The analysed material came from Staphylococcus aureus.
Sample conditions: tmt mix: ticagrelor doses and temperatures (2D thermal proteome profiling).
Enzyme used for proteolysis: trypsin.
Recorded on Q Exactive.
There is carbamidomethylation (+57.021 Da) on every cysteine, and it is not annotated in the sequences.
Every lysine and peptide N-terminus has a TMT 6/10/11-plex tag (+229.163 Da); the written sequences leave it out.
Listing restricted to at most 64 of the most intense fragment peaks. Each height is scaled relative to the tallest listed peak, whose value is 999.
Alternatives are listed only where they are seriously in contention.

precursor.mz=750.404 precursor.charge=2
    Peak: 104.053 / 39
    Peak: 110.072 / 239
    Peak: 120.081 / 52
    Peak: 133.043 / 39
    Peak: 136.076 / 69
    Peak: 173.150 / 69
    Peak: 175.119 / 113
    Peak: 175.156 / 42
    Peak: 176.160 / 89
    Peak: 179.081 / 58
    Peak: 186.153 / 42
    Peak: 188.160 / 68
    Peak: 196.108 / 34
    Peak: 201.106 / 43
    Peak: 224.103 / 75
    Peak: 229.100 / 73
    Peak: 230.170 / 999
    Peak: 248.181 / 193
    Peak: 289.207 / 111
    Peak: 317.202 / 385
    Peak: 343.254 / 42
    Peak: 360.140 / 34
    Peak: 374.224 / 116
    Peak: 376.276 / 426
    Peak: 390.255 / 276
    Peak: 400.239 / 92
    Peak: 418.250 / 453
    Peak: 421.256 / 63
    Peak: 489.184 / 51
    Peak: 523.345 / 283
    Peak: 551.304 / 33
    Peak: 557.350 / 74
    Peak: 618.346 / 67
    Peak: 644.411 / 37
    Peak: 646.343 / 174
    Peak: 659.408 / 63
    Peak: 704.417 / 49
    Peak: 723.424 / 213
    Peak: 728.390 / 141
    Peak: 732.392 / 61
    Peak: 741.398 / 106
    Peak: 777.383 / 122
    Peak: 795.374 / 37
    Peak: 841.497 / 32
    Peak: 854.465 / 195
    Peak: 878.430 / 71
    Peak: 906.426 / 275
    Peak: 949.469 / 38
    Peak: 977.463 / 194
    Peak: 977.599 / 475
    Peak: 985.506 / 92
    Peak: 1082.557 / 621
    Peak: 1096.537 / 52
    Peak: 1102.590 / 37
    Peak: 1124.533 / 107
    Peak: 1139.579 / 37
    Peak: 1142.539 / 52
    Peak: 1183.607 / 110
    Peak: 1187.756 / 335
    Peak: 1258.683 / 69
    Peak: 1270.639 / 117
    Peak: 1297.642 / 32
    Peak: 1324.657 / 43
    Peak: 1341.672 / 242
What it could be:
#1 STPMMEAFK [secure]
Elemental formula: C61[13C]8H112N12[15N]2O18S2 | Matched intensity: 63% | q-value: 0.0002 | Order taken from the database: none
Fragment ions:
104.05: immonium M
120.08: immonium F
201.11: int. PM-CO
229.10: int. PM
230.17: whole tag
289.21: a1
317.20: b1
360.14: int. PMM
376.28: y1
390.26: a2
400.24: b2-H2O
418.25: b2
489.18: int. PMME
523.35: y2
618.35: a4
646.34: b4
723.42: y4
741.40: parent-H2O 2+
777.38: b5
854.47: y5
878.43: a6
906.43: b6
949.47: a7
977.46: b7
985.51: y6
1082.56: y7
1096.54: a8
1124.53: b8
1183.61: y8